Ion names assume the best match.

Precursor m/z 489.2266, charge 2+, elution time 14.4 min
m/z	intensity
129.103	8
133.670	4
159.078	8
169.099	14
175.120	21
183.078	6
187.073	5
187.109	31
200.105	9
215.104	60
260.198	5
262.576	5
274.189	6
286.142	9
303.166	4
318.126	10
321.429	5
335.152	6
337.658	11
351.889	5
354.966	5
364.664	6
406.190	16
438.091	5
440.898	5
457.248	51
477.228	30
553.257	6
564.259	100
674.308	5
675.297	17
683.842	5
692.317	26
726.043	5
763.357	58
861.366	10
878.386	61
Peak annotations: y1 +R (175.12), y2 +C(cam) (335.15), y3 +A (406.19), y4 +A (477.23), y5 +S (564.26), y6 +Q (692.32), y7 +A (763.36), y8 +D (878.39), b2 +VD (215.10), b3 +A (286.14), y2-NH3 (318.13), y6-H2O (674.31), y6-NH3 (675.30), y6-H2O(2+) (337.66), y8-NH3 (861.37), a2 (187.11), internal SA (159.08), internal DA (187.07), internal AQ (200.11)
Candidate peptides:
1) VDAQSAAC(cam)R, 99%
Elemental formula: C37H64N14O15S
Bond coverage: 8 of 8
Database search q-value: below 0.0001
Taxon: Trichoplusia ni
Measured neutral mass: 976.439 Da

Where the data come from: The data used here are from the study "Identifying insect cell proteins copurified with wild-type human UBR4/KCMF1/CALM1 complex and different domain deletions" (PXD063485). Species sampled: Trichoplusia ni. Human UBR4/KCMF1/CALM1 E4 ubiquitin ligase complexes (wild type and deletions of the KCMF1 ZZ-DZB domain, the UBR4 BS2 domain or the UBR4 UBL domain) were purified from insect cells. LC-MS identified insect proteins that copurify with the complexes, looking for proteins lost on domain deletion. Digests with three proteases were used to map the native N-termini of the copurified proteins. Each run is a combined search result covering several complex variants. Conditions of this sample: strain: High Five cells; material: purified recombinant human UBR4/KCMF1/CALM1 complex with copurified insect proteins; extract: HisTrap affinity and size-exclusion purification. The peptides come from proteins digested with trypsin. Instrument used: Orbitrap Exploris 480. Fragmentation used: HCD.